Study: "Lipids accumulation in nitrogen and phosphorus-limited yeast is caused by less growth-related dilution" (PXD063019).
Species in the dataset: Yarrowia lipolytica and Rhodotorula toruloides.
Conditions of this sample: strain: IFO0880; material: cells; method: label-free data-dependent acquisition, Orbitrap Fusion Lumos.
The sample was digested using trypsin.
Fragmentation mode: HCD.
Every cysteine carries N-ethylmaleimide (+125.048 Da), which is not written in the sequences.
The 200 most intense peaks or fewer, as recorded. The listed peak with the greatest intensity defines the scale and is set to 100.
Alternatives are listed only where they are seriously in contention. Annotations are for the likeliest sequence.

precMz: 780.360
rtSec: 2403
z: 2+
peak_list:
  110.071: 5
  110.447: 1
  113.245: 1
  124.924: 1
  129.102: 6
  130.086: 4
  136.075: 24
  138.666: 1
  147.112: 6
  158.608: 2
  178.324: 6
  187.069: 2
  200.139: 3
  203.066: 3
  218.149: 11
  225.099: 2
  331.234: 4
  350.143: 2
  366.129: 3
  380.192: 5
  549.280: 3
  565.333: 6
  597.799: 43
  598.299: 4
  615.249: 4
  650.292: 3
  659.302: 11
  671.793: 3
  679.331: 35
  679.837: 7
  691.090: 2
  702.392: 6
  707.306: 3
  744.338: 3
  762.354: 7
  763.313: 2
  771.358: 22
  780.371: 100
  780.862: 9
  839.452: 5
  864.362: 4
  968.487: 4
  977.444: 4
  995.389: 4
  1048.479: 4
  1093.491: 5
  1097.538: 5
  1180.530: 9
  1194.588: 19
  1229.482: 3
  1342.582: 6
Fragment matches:
147.112: y_1 +K
218.149: y_2 +A
331.234: y_3 +I
565.333: y_5 +SF
702.392: y_6 +H
839.452: y_7 +H
968.487: y_8 +E
1097.538: y_9 +E
549.280: y_9++
1194.588: y_10 +P
597.799: y_10++
679.331: y_11++ +Y
203.066: b_2 +SD
366.129: b_3 +Y
995.389: b_8
1229.482: b_10 +SF
615.249: b_10++
1342.582: b_11 +I
671.793: b_11++
707.306: b_12++ +A
129.102: y_1-H2O
130.086: y_1-NH3
200.139: y_2-H2O
771.358: precursor-H2O++
225.099: internal HS
110.071: imm(H)
136.075: imm(Y)
598.299: y_10++ isotope
679.837: y_11++ isotope
Assignment: SDYPEEHHSFIAK (0.99)
Modified residues: none
Monoisotopic mass: 1558.7052 Da
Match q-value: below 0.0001
Measured neutral mass: 1558.705 Da
Peptide ends: one end was not made by the enzyme